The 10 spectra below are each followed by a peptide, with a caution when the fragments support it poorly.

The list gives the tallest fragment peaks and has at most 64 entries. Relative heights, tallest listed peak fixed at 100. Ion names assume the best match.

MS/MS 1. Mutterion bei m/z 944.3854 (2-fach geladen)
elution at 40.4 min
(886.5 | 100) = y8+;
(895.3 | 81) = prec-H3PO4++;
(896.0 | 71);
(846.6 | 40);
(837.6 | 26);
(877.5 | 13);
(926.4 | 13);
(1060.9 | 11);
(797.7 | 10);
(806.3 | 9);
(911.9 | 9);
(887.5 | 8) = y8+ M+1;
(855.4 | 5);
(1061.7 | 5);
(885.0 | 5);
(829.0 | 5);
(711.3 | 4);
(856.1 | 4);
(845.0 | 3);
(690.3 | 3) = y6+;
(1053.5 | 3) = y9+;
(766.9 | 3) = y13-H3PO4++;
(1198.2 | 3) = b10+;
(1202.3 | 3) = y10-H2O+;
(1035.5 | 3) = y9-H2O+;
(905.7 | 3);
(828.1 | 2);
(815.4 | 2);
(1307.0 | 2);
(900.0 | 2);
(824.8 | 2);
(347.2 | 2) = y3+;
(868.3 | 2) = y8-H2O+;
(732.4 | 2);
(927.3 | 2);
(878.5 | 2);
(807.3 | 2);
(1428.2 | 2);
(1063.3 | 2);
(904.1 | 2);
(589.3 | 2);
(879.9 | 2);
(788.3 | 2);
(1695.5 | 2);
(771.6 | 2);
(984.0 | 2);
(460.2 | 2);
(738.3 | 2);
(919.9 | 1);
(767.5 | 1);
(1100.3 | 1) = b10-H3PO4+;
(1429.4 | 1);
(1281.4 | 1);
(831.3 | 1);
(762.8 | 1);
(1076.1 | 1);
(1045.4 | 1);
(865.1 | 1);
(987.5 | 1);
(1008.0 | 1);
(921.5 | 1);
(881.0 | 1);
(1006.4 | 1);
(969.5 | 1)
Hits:
1. GSLS(ph)RSS(ph)S(ph)PVTELTAR (prob. 0.35)
2. GSLS(ph)RS(ph)SS(ph)PVTELTAR (prob. 0.35)
3. GSLSRS(ph)S(ph)S(ph)PVTELTAR (prob. 0.05)
Localization is not certain.

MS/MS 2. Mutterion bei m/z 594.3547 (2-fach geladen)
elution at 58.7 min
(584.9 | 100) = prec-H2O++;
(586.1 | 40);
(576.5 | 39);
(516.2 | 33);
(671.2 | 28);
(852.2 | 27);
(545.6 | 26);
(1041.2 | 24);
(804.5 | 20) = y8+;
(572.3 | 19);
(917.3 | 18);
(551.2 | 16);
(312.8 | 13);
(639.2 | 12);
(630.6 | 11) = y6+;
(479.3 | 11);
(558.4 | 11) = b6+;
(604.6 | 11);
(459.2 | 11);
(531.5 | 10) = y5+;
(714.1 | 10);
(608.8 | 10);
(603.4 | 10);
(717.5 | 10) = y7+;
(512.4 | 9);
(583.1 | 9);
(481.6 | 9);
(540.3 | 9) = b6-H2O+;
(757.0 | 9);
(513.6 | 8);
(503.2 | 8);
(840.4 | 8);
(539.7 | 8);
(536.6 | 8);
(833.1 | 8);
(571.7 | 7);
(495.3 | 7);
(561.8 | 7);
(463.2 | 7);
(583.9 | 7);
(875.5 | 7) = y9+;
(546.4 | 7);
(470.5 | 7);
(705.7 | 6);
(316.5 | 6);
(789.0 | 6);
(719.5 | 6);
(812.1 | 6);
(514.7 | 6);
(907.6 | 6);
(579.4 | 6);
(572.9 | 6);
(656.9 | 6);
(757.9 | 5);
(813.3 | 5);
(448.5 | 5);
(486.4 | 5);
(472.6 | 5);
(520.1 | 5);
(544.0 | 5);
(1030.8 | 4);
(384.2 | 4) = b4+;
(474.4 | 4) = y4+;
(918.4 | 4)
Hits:
1. (carb)-GVIASSVGTILK (prob. 0.75)

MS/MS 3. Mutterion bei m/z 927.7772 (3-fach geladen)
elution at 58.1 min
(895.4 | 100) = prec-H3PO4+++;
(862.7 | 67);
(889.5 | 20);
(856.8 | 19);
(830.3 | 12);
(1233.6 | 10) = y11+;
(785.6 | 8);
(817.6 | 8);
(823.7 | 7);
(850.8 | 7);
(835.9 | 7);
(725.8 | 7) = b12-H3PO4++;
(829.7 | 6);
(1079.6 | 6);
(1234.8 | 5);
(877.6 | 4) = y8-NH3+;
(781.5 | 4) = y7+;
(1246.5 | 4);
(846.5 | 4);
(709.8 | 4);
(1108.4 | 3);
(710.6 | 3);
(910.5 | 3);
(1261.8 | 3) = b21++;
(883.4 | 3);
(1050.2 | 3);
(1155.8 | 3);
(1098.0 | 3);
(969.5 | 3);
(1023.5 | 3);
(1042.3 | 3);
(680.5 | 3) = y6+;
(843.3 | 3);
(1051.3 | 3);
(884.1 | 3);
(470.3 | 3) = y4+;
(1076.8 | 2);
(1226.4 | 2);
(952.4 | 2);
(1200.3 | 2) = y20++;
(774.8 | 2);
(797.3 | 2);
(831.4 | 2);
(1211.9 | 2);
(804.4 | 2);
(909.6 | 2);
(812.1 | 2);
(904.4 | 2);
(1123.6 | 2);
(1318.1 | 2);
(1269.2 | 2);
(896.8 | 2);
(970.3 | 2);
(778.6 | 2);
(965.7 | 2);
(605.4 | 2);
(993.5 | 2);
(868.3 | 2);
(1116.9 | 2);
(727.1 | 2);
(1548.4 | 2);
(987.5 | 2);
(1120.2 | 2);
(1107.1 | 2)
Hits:
1. SQS(ph)S(ph)SQFRS(ph)QGKPIELTPLPLLK (prob. 0.20)
2. SQS(ph)SS(ph)QFRS(ph)QGKPIELTPLPLLK (prob. 0.15)
3. SQS(ph)S(ph)S(ph)QFRSQGKPIELTPLPLLK (prob. 0.15)
4. S(ph)QSS(ph)SQFRS(ph)QGKPIELTPLPLLK (prob. 0.10)
Localization is not certain.

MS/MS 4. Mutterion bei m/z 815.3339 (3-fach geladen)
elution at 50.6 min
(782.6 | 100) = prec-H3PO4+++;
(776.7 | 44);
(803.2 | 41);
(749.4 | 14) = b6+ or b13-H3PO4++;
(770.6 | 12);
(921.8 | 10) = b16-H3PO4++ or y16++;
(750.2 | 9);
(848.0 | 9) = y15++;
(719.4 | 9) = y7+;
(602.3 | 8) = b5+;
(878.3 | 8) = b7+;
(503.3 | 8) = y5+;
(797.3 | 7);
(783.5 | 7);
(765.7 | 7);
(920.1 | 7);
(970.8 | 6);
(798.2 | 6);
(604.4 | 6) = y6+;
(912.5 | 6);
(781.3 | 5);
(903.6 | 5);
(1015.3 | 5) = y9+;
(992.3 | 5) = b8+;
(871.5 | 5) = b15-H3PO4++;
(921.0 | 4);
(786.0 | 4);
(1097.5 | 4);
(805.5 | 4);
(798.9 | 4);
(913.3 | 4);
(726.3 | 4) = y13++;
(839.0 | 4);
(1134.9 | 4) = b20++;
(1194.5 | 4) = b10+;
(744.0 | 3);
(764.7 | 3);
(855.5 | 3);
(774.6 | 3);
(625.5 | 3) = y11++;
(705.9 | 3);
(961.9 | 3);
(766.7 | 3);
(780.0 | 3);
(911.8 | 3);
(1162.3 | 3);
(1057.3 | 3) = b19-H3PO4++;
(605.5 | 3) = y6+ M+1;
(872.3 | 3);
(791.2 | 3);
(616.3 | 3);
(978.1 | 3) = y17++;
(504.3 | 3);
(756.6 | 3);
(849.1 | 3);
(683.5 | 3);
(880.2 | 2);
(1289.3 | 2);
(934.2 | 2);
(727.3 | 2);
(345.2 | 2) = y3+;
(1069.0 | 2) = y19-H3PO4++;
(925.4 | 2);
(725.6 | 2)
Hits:
1. AHS(ph)LLFENSDSFS(ph)EDTGTLGR picked at isotope +1 (prob. 0.55)
2. AHS(ph)LLFENSDS(ph)FSEDTGTLGR picked at isotope +1 (prob. 0.40)
Localization is not certain.
Protein match: Phosphatase and actin regulator 4 (Phactr4, Q501J7)

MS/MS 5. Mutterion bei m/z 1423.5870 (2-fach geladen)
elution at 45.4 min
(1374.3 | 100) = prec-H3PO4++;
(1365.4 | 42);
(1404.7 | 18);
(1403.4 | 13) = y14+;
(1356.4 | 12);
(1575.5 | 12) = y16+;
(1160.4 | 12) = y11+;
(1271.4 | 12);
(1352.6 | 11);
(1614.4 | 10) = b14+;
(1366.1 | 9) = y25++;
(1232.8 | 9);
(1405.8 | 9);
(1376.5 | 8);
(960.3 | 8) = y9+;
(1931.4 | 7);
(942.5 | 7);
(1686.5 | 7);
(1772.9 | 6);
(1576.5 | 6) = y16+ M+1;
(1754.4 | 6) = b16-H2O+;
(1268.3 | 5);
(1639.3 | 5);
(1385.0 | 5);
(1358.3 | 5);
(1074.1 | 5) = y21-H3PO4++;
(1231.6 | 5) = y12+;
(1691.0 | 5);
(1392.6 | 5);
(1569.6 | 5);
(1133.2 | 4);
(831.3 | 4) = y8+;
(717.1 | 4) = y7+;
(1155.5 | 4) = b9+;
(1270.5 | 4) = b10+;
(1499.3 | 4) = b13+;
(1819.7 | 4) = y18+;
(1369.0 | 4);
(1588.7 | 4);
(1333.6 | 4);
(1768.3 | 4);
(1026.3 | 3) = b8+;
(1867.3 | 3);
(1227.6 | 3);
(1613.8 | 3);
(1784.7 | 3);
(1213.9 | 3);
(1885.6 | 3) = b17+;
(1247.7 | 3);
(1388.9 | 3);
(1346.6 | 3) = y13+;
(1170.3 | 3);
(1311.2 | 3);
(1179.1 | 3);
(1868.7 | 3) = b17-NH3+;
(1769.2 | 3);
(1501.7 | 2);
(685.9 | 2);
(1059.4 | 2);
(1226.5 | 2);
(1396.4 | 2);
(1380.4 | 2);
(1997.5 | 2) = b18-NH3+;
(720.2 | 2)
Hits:
1. NPYLLS(ph)EEEDGDGDASIENSDAEAPK picked at isotope +1 (prob. 0.85)
2. NPY(ph)LLSEEEDGDGDASIENSDAEAPK picked at isotope +1 (prob. 0.10)
Localization is not certain.
Intensity explained: 47%
Protein match: Ribosome quality control complex subunit NEMF (Nemf, Q8CCP0)

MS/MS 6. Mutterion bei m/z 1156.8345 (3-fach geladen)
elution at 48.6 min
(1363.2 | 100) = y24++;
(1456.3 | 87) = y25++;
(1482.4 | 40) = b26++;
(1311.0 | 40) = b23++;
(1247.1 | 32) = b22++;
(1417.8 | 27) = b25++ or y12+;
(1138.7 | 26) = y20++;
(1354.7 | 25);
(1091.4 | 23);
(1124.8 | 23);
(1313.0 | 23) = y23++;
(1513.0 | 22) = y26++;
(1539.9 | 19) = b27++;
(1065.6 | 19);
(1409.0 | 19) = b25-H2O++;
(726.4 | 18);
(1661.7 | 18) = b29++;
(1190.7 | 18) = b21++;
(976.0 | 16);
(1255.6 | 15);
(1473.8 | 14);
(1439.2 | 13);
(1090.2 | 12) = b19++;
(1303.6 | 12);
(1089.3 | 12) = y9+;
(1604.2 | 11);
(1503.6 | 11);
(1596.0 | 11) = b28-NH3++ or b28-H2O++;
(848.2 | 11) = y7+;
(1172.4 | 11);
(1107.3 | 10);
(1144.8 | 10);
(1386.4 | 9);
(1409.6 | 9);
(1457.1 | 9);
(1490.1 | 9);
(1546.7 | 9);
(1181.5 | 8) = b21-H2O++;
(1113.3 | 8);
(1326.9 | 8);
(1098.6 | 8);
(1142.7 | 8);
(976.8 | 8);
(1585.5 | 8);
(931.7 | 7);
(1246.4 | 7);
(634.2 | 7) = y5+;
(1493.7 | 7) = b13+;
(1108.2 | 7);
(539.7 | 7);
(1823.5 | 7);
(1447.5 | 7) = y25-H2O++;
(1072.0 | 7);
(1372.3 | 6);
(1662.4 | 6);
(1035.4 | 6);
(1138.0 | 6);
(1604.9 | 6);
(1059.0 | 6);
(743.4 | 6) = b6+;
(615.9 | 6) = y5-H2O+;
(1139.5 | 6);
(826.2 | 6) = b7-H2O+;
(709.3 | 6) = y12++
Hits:
1. DNLTLWTSDM(ox)QGDGEEQN(deam)KEALQDVEDENQ (prob. 0.40)
2. DNLTLWTSDM(ox)QGDGEEQ(deam)NKEALQDVEDENQ (prob. 0.35)
3. DNLTLWTSDM(ox)QGDGEEQNKEALQDVEDENQ picked at isotope +1 (prob. 0.05)

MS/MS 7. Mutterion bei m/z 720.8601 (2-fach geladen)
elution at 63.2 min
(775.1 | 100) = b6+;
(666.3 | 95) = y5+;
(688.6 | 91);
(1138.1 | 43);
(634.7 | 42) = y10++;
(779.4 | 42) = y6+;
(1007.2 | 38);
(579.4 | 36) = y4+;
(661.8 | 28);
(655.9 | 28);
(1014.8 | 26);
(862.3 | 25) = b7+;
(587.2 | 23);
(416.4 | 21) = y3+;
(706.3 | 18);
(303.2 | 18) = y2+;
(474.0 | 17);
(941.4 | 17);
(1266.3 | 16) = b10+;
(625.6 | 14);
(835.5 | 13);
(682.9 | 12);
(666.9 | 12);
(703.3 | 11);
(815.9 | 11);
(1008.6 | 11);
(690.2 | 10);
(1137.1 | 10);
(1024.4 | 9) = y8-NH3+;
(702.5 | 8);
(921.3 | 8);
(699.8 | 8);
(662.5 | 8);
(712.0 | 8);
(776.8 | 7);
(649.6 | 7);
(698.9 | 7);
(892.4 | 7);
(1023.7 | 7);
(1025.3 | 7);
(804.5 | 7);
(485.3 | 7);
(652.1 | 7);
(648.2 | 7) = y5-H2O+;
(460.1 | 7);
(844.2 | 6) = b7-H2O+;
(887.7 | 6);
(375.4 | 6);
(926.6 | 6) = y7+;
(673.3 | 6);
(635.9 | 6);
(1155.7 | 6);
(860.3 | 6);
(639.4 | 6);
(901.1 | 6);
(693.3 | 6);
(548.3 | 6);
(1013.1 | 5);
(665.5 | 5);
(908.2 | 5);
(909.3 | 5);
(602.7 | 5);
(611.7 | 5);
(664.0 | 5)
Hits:
1. (carb)-ELNDFISYLQR (prob. 0.90)
Intensity explained: 40%
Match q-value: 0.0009
Protein match: Protein disulfide-isomerase A3 (Pdia3, P27773)

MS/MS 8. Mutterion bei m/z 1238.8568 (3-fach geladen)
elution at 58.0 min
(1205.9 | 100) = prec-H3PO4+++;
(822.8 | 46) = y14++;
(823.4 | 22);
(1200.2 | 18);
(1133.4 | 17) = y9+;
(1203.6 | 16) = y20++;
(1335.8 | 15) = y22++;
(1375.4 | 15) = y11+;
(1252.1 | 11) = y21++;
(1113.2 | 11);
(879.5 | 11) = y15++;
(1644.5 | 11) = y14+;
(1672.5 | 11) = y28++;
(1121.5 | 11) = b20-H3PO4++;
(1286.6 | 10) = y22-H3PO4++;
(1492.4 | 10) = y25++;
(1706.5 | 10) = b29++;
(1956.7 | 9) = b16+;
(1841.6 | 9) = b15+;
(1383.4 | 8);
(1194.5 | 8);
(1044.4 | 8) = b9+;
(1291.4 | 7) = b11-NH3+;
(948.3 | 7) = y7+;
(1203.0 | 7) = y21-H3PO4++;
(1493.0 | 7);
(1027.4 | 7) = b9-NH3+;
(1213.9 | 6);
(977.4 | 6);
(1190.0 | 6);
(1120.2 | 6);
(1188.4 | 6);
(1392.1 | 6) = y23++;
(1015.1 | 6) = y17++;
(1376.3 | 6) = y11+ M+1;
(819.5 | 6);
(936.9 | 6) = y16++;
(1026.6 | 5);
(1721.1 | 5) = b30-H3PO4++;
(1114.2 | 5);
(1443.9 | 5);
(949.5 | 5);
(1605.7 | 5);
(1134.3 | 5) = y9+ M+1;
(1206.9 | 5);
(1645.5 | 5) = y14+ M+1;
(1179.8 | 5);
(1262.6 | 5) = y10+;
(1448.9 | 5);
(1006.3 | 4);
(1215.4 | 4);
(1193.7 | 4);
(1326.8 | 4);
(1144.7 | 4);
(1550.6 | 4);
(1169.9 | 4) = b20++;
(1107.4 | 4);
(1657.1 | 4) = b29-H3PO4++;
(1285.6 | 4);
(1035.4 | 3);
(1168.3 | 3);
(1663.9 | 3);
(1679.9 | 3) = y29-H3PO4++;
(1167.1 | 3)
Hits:
1. AWLDEDSNLS(ph)PS(ph)PLRDLPGDLEGQEEEEEQR picked at isotope +1 (prob. 0.98)
Intensity explained: 67%
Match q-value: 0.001
Protein match: INO80 complex subunit B (Ino80b, Q99PT3)

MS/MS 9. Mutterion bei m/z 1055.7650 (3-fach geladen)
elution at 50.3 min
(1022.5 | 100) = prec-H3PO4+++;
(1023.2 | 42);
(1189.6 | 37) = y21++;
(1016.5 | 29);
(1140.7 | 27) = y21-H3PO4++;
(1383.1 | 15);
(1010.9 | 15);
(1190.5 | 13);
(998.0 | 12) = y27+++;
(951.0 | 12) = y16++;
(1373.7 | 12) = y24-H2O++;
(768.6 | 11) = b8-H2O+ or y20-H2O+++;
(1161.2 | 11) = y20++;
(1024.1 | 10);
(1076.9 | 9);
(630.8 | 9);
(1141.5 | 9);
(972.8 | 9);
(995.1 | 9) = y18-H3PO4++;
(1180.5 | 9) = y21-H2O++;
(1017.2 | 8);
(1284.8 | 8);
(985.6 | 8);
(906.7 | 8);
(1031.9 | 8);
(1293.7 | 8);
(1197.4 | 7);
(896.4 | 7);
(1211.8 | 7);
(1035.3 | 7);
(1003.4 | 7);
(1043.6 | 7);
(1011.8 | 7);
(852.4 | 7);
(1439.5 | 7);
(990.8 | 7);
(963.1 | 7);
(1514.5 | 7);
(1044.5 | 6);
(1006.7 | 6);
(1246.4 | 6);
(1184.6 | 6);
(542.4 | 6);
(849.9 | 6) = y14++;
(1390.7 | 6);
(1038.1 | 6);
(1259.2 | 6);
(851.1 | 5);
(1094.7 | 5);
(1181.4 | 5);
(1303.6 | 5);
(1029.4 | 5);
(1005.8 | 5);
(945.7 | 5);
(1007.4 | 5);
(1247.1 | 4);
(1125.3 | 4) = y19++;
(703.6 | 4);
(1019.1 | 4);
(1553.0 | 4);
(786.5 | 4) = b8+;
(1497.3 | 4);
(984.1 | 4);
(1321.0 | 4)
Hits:
1. ATGGLC(cam)LLGAYADSDDDESDVS(ph)EKTAQS(ph)K picked at isotope +2 (prob. 0.15)
2. ATGGLC(cam)LLGAYADSDDDES(ph)DVSEKTAQS(ph)K picked at isotope +2 (prob. 0.15)
3. ATGGLC(cam)LLGAYADS(ph)DDDESDVSEKTAQS(ph)K picked at isotope +2 (prob. 0.10)
4. ATGGLC(cam)LLGAYADSDDDES(ph)DVS(ph)EKTAQSK picked at isotope +2 (prob. 0.10)
Localization is not certain.

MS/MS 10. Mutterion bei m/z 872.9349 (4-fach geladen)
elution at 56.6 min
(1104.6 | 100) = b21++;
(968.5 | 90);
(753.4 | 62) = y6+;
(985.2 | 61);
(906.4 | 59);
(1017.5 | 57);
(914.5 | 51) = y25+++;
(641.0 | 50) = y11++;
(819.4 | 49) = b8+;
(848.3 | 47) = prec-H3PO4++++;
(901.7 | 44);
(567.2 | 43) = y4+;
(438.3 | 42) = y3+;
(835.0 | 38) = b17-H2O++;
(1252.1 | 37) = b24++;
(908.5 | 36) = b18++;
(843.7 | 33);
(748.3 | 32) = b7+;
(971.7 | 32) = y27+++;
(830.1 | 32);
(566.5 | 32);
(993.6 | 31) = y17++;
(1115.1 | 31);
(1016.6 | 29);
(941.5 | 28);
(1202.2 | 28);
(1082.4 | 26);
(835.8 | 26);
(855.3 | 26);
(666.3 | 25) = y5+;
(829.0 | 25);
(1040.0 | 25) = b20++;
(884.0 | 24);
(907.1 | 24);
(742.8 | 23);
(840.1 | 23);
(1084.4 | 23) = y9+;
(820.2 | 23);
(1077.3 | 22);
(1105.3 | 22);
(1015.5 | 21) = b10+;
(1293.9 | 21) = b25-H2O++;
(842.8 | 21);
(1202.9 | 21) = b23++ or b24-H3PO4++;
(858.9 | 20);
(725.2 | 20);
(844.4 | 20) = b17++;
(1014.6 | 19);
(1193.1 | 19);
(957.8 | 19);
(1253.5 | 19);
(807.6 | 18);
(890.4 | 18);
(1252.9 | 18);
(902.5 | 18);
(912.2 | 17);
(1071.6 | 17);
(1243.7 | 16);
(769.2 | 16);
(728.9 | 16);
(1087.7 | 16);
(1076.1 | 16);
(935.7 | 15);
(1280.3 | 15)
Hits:
1. ILDSFTAAPVPMSTAALKS(ph)PEPVVTMSVEYQK picked at isotope +1 (prob. 0.60)
2. ILDSFTAAPVPMS(ph)TAALKSPEPVVTMSVEYQK picked at isotope +1 (prob. 0.20)
3. ILDSFTAAPVPMST(ph)AALKSPEPVVTMSVEYQK picked at isotope +1 (prob. 0.15)
Localization is not certain.
Protein match: Protein SON (Son, Q9QX47)

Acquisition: The sample was obtained from Mus musculus. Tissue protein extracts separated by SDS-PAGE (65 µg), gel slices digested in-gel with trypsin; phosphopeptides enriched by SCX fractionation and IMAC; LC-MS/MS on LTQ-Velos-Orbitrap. The peptides result from digestion with trypsin. How were the ions fragmented? By CID. Fragment masses are of low resolution, good to about 0.5 m/z.